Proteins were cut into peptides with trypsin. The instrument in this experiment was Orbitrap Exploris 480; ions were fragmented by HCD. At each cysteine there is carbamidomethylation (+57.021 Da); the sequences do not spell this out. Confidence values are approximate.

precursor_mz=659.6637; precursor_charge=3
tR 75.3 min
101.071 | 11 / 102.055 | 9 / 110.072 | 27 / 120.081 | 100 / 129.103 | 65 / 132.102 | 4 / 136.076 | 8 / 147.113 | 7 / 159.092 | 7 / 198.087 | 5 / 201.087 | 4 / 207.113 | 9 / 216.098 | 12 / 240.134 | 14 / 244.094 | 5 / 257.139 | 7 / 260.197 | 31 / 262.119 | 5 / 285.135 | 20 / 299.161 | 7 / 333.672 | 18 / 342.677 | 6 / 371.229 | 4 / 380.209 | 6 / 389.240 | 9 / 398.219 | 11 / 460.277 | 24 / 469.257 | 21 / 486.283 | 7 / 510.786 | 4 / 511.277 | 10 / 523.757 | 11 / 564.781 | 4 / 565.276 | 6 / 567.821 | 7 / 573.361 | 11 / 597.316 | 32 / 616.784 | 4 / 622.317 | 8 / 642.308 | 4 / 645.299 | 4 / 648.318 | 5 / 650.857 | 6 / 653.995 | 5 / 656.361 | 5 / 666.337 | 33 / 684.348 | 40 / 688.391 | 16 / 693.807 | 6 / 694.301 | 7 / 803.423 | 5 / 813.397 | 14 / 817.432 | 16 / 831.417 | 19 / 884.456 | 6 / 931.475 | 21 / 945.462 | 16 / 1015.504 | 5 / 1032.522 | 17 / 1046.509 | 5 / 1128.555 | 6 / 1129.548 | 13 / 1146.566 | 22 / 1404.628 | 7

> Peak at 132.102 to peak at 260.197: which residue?
Gap of 128.095 observed, consistent with residue mass 128.095 for lysine (K).

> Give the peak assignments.
132.102 y(1)+ +L, 260.197 y(2)+ +K, 389.240 y(3)+ +E, 460.277 y(4)+ +A, 573.361 y(5)+ +I, 688.391 y(6)+ +D, 817.432 y(7)+ +E, 931.475 y(8)+ +N, 1032.522 y(9)+ +T, 1146.566 y(10)+ +N, 285.135 b(2)+ +HF, 398.219 b(3)+ +L, 469.257 b(4)+ +A, 597.316 b(5)+ +Q, 299.161 b(5)++, 684.348 b(6)+ +S, 342.677 b(6)++, 831.417 b(7)+ +F, 945.462 b(8)+ +N, 1046.509 b(9)+ +T, 523.757 b(9)++, 645.299 b(11)++ +NE, 1404.628 b(12)+ +D, 371.229 y(3)-H2O+, 1015.504 y(9)-NH3+, 1128.555 y(10)-H2O+, 1129.548 y(10)-NH3+, 564.781 y(10)-H2O++, 565.276 y(10)-NH3++, 380.209 b(3)-H2O+, 666.337 b(6)-H2O+, 333.672 b(6)-H2O++, 693.807 b(12)-H2O++, 694.301 b(12)-NH3++, 257.139 a(2)+, 803.423 a(7)+, 198.087 int. QS-H2O, 201.087 int. AE, 216.098 int. QS, 244.094 int. NE, 262.119 int. FN, 101.071 imm(Q), 102.055 imm(E), 110.072 imm(H), 120.081 imm(F)

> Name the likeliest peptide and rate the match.
* HFLAQSFNTNEDIAEKL, 99%

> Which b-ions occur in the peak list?
b2, b3, b4, b5, b6, b7, b8, b9, b11 and b12.

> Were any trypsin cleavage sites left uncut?
Missed sites: 1, after K16.